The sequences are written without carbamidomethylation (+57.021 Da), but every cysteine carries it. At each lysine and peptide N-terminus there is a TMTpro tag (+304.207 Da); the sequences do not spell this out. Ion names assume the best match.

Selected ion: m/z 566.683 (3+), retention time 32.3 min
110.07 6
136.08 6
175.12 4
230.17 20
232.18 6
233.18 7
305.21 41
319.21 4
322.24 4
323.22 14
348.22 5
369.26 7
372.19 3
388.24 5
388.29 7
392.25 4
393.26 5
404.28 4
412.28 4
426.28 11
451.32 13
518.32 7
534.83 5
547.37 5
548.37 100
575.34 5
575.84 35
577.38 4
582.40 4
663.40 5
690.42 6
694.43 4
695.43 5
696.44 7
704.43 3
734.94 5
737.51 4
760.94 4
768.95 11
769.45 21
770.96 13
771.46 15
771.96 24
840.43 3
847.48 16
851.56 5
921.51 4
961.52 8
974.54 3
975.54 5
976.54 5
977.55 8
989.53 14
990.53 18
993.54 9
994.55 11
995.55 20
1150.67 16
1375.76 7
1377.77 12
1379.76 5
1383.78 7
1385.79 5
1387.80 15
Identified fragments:
ion	m/z
cleaved tag	305.21
b1++	369.26
b2++	426.28
y1	451.32
b4++	518.32
y2	548.37
b5++	575.84
y3	663.40
b1	737.51
y5	847.48
b2	851.56
y6	961.52
b5	1150.67
Rank 1: KNPSDPK
Conf.: 95%
Modifications: only the fixed ones
Elemental formula: C57[13C]21H131N13[15N]6O21
Bond coverage: 5 of 6
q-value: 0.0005
Neutral mass: 1697.027 Da

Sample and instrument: The sample analysed here came from Homo sapiens. The proteins were cleaved with trypsin. Note that the data were acquired on Orbitrap Exploris 480 with HCD fragmentation.